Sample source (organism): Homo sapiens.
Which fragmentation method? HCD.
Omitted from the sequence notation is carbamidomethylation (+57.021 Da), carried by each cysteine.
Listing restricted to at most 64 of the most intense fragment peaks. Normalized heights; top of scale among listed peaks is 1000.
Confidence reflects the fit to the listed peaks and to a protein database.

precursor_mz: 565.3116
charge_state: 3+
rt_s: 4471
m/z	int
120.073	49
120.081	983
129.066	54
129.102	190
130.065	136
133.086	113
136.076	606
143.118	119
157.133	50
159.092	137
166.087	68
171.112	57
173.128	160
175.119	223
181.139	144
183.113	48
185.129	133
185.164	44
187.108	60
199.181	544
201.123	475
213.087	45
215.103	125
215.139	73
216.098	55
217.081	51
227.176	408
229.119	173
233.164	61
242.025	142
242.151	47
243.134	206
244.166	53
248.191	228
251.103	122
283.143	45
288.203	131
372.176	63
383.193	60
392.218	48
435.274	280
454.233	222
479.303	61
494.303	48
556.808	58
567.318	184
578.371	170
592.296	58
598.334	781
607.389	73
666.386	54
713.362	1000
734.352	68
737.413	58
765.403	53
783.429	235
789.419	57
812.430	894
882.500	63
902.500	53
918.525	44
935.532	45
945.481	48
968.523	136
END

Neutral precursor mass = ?
That works out to 1692.913 Da: (m/z − 1.00728) × 3.

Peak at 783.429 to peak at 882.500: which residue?
Between the peaks lies a gap of 99.071, matching valine (V), for which the residue mass is 99.068.

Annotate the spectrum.
713.362 y5
120.081 imm(F)
812.430 y6
136.076 imm(Y)
199.181 a2
227.176 b2
435.274 y3
783.429 b7
175.119 y1
243.134 internal-LE
968.523 y8
288.203 y2
215.103 internal-VD
215.139 internal-LE-CO
372.176 internal-LEE
882.500 b8
187.108 internal-VD-CO
765.403 b7-H2O

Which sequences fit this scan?
LLLEEQGVVDYFLR
Confidence: confident